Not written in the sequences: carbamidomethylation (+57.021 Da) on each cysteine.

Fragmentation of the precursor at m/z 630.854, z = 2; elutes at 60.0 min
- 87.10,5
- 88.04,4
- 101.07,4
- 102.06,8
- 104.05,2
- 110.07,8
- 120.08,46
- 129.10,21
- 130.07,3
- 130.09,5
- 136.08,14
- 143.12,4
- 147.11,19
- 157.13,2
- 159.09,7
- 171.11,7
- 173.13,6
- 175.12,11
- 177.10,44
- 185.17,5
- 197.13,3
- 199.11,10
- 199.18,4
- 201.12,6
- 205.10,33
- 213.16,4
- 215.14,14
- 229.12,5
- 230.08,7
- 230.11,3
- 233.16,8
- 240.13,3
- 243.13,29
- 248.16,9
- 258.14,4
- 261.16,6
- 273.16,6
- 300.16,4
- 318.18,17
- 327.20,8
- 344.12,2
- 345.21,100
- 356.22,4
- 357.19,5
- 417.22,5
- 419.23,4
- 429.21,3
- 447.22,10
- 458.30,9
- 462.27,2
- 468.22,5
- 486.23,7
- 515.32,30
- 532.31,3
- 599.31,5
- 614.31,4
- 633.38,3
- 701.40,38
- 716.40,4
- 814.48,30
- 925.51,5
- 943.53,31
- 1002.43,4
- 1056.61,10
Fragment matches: 147.11 y1 +K, 248.16 y2 +T, 345.21 y3 +P, 458.30 y4 +L, 515.32 y5 +G, 701.40 y6 +W, 814.48 y7 +L, 943.53 y8 +E, 1056.61 y9 +I, 205.10 b2 +GF, 318.18 b3 +I, 447.22 b4 +E, 129.10 y1-H2O, 130.09 y1-NH3, 327.20 y3-H2O, 925.51 y8-H2O, 429.21 b4-H2O, 177.10 a2, 419.23 a4, 143.12 internal GL-CO, 171.11 internal GL, 199.11 internal PT, 215.14 internal IE-CO, 233.16 internal FI-CO, 243.13 internal IE, 261.16 internal FI, 356.22 internal IEL, 357.19 internal LWG, 486.23 internal ELWG, 102.06 immonium E, 120.08 immonium F, 159.09 immonium W
First choice: GFIELWGLPTK (very strong, 99%)
Modifications: none; Chemical formula: C62H93N13O15; Monoisotopic mass: 1259.6914 Da; Intensity explained: 79%; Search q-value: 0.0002; From protein: Argininosuccinate synthase (argG, Q0RFB2); Taxon: Frankia alni; Observed mass: 1259.693 Da

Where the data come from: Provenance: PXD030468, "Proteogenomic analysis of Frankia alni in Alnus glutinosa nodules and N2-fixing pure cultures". Sample species: Frankia alni. Experimental condition: strain: ACN14a. Proteins were subjected to digestion with trypsin. What were the spectra measured on? Q Exactive HF.